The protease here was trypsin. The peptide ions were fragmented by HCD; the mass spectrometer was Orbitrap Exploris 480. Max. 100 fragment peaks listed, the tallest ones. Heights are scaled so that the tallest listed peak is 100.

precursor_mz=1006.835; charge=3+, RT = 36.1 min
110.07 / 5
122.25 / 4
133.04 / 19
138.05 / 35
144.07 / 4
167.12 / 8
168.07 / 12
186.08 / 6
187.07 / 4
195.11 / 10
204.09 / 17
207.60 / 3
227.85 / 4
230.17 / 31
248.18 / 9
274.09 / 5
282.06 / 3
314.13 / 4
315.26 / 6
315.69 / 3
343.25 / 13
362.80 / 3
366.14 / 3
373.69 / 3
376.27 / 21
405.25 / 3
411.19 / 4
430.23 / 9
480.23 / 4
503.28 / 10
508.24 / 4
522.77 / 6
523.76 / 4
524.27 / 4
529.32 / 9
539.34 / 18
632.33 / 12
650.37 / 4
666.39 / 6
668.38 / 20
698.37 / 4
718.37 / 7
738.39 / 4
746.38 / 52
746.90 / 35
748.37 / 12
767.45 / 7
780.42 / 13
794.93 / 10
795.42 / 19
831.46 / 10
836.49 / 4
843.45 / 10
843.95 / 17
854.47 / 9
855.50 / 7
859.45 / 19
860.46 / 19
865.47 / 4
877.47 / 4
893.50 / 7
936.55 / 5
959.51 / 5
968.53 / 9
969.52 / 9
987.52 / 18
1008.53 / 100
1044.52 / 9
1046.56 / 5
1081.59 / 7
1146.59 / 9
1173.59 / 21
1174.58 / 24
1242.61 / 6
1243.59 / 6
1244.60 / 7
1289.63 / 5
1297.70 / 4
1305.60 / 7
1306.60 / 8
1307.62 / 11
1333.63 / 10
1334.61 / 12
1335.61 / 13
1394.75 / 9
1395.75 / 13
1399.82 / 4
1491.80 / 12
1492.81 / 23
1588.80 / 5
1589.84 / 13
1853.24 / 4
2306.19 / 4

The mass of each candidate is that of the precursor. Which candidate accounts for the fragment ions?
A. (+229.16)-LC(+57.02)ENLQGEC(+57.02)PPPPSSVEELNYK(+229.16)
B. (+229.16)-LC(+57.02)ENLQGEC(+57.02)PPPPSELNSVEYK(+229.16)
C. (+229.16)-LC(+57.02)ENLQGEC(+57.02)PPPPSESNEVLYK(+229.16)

B fits best. b and y ions matched: 16 for A, 21 for B and 17 for C.

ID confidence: 99%
Fragment ions: 746.38 is b4; 230.17 is whole tag; 1173.59 is b8; 376.27 is y1; 668.38 is y3; 860.46 is b5 13C; 859.45 is b5; 133.04 is imm. C(cam); 539.34 is y2; 987.52 is b6; 843.95 is y13++ 13C; 1395.75 is y10 13C; 343.25 is b1; 632.33 is b3; 1491.80 is y11; 831.46 is a5; 794.93 is y12++; 503.28 is b2; 1333.63 is b9; 843.45 is y13++; 968.53 is y6; 1044.52 is b7; 969.52 is b6-H2O; 854.47 is y5; 1394.75 is y10; 1081.59 is y7; 767.45 is y4; 315.26 is a1; 836.49 is y5-H2O; 650.37 is y3-H2O; 411.19 is int(PPSE); 1297.70 is y9; 524.27 is int(PPSEL)